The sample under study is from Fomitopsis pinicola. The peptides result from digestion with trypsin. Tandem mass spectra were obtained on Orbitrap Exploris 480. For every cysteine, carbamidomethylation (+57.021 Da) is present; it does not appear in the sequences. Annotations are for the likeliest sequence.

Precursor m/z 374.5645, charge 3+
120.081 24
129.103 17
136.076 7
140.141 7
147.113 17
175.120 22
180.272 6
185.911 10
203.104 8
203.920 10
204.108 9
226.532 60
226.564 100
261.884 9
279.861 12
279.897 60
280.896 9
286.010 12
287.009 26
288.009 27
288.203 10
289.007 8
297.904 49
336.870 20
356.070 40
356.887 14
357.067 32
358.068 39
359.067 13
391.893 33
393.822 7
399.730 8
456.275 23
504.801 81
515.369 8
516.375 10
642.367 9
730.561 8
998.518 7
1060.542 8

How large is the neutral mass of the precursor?
1120.672 Da [(m/z − 1.00728) × 3].

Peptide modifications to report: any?
None.

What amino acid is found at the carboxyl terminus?
That is arginine (R).

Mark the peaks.
175.120  y1 +R
288.203  y2 +L
642.367  y5 +PEQ
399.730  y6++ +R
456.275  y7++ +L
504.801  y8++ +P
336.870  y8+++

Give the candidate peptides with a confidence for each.
IPLRPEQLR
Assignment confidence: 99%